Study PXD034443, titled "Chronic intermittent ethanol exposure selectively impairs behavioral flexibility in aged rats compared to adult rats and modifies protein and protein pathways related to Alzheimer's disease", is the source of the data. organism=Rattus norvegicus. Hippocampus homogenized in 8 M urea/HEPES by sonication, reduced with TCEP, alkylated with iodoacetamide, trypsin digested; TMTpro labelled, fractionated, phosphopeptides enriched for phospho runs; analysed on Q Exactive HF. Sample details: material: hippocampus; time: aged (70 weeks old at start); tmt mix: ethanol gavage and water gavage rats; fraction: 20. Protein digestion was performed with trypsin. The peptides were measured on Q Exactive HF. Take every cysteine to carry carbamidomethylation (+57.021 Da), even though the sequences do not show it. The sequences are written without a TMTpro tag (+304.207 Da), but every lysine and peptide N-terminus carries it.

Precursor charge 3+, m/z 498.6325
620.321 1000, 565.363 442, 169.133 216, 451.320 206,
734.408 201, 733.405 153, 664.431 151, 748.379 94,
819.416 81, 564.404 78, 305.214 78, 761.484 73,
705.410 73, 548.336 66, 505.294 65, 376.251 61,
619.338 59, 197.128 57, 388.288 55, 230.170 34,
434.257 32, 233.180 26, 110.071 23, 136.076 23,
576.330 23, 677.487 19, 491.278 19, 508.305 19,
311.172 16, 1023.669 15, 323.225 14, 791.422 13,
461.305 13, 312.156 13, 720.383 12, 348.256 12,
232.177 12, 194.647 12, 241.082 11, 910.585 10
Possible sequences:
#1 AEDIPVNK (0.99)
Monoisotopic mass: 1492.8746 Da | Precursor error: +0.7 ppm | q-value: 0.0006 | From protein: Solute carrier family 15 member 2 (Slc15a2, Q63424) | Position in protein: 598-605 | Protein's organism: Rattus norvegicus
Annotation: b3 = 620.321 | y2 = 565.363 | int PV-CO = 169.133 | y1 = 451.320 | b4 = 733.405 | y3 = 664.431 | whole tag = 305.214 | y4 = 761.484 | a4 = 705.410 | y2-NH3 = 548.336 | b2 = 505.294 | b1 = 376.251 | int PV = 197.128 | int PVN = 311.172 | a1 = 348.256